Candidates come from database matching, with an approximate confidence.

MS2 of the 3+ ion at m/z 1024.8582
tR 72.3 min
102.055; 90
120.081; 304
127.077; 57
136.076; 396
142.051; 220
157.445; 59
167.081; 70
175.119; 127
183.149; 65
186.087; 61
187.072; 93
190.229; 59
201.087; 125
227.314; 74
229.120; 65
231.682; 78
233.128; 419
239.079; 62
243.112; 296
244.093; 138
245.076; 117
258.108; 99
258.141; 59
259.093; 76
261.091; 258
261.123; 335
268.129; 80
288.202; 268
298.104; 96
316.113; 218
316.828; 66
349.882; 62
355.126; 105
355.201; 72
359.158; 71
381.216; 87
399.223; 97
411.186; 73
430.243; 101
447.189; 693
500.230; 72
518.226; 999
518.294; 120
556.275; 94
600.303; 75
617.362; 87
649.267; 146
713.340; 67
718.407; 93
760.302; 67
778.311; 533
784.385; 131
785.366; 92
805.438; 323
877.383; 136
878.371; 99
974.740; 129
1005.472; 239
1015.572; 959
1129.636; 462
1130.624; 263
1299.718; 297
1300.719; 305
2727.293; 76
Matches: {"[Acetyl]-AFADAMEVIPSTLAENAGLNPISTVTELR": 0.99}
Modifications: acetylation on the N-terminus; Molecular formula: C134H218N34O46S; Precursor error: +1.4 ppm; Share of listed intensity explained: 68%; Cleavages seen: 15 of 28; Protein match: T-complex protein 1 subunit delta (CCT4, P50991); Location: 453-481; Observed mass: 3071.553 Da
Assigned peaks:
- immonium E, 102.055
- immonium F, 120.081
- y1, 175.119
- internal NA, 186.087
- internal AD, 187.072
- internal AE, 201.087
- internal EV, 229.120
- a2, 233.128
- b2-H2O, 243.112
- internal EN, 244.093
- internal ADA, 258.108
- internal ME, 261.091
- b2, 261.123
- y2, 288.202
- internal IPST, 399.223
- b4, 447.189
- b5, 518.226
- y4, 518.294
- y5, 617.362
- b6, 649.267
- y6, 718.407
- b7-H2O, 760.302
- b7, 778.311
- y7, 805.438
- b8, 877.383
- y9, 1015.572
- y10, 1129.636
- y12, 1299.718
- y12 iso1, 1300.719

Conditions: The sample analysed here came from Homo sapiens. Digestion of the proteins employed trypsin. Dissociation method: HCD.